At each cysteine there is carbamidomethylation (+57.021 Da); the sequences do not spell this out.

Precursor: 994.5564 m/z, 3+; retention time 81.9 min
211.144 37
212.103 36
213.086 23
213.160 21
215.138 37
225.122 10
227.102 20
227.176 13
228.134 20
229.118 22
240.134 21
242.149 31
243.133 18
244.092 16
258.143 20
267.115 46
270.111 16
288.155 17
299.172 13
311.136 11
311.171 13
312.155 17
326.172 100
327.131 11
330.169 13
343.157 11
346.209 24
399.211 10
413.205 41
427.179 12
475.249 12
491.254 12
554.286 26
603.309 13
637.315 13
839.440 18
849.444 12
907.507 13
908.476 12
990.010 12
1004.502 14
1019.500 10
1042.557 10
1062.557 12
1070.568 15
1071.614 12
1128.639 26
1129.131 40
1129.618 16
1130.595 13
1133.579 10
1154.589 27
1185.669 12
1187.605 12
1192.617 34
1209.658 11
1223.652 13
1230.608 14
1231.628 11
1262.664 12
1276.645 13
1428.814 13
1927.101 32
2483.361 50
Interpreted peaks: y2-NH3 (258.143); b3 (288.155); y3 (346.209); y4 (475.249); y5 (603.309); y17^2+ (907.507); y21^2+ (1128.639); y21^2+ iso1 (1129.131); y18 (1927.101)
Putative peptide: TVSPLDIDTIIASVEKTGRAIVVQEAQK
Probability: 0.90
Next best: none
PTMs: none | Observed mass: 2980.647 Da | Order taken from the database: T1-S3, P4-I7, D8-I10, A12-V23, A26-K28

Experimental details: Conditions of this sample: organism: Bacillus sp. Proteins were subjected to digestion with trypsin.